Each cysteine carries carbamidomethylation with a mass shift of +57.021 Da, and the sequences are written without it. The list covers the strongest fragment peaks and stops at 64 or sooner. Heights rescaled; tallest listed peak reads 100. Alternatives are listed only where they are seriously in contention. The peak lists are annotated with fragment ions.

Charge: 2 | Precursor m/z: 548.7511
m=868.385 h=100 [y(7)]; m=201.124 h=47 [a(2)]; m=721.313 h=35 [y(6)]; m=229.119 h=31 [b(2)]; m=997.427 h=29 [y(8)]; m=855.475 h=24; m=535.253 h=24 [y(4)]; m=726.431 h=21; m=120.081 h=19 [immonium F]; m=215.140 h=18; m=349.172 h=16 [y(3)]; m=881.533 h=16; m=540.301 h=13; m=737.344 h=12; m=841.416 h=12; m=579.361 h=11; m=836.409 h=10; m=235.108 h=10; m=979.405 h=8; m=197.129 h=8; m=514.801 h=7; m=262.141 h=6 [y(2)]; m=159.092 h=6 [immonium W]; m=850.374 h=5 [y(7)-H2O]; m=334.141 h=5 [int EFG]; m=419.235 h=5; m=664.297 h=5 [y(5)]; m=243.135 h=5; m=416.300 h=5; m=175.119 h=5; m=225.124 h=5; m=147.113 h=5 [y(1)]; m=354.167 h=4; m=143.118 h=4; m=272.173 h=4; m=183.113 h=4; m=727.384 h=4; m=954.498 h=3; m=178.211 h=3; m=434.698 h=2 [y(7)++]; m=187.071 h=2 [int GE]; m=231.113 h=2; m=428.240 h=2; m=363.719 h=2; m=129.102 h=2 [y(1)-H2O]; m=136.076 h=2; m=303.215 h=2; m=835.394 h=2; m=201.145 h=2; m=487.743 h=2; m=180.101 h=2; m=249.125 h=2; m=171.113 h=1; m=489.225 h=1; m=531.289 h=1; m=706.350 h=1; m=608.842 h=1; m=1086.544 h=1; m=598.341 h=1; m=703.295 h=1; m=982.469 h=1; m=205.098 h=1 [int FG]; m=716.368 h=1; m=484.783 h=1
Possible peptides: {"VEFGEWSDK": "99%"}
Mods: none | Precursor error: +0.3 ppm | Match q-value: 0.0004 | Order not shown by the fragments: none

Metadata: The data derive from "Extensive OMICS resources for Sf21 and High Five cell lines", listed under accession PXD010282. Species listed for the study: Spodoptera frugiperda and Trichoplusia ni. Conditions of this sample: strain: High Five; material: cells; extract: tryptic peptides, high pH reversed-phase prefractionated; method: MaxQuant Andromeda peak list, HCD FTMS. The digesting enzyme was trypsin. Peaks come from MaxQuant's processed lists, in which most multiply charged fragments are given as 1+.